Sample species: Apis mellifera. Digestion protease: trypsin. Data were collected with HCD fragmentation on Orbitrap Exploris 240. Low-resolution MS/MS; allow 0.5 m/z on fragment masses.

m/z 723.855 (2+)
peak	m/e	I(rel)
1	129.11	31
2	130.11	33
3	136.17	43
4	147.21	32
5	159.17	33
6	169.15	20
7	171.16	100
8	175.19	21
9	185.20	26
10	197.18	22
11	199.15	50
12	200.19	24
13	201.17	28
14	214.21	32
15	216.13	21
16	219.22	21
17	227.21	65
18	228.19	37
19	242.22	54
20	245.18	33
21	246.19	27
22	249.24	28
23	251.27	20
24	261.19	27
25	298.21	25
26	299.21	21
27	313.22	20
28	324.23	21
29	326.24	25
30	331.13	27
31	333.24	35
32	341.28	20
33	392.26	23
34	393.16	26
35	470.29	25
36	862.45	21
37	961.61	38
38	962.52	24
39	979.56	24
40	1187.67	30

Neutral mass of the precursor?
1445.695 Da, obtained as 2 × (m/z − 1.00728).

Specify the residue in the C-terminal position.
Lysine, symbol K.

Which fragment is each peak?
147.21 is y1 +K, 333.24 is y2 +W, 470.29 is y3 +H, 862.45 is y6 +QYT, 961.61 is y7 +V, 1187.67 is y9 +PE, 129.11 is y1-H2O, 171.16 is b2-H2O, 242.22 is b3-H2O, 136.17 is imm(Y), 159.17 is imm(W), 962.52 is y7 isotope

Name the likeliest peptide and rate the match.
STAPEVQYTHWK (prob. 99%)